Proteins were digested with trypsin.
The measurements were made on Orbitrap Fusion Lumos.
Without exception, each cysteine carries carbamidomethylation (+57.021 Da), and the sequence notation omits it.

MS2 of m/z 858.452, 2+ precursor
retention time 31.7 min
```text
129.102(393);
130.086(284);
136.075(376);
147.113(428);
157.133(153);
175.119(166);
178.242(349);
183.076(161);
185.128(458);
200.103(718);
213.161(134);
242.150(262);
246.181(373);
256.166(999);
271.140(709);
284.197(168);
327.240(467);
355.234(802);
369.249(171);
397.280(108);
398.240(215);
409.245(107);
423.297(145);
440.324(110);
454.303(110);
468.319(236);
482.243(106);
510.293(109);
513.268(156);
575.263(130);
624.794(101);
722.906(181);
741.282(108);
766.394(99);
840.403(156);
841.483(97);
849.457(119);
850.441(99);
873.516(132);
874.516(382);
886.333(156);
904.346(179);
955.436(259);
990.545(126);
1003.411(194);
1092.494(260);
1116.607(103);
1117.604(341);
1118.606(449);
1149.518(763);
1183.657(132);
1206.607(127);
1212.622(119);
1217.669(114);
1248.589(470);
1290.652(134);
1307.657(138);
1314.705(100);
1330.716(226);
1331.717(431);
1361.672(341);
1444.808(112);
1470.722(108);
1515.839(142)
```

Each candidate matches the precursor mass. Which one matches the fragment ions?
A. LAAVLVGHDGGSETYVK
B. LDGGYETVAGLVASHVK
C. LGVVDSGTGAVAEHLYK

Select A (LAAVLVGHDGGSETYVK). How many b and y ions does each candidate match? 21 for A, 3 for B and 2 for C.

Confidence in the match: 99%
Fragment assignments: y1-H2O at 129.102, y1-NH3 at 130.086, imm Y at 136.075, y1 at 147.113, a2 at 157.133, b2 at 185.128, internal VL at 213.161, internal AAV at 242.150, y2 at 246.181, b3 at 256.166, internal AVL at 284.197, a4 at 327.240, b4 at 355.234, internal VLVG at 369.249, y3 at 409.245, a5 at 440.324, b5 at 468.319, y4 at 510.293, y11 2+ at 575.263, y12 2+ at 624.794, y15 2+ at 766.394, y8 at 840.403, y9 at 955.436, b11 at 990.545, y10 at 1092.494, y11 at 1149.518, b13 at 1206.607, y12 at 1248.589, b14 at 1307.657, y13 at 1361.672, b15 at 1470.722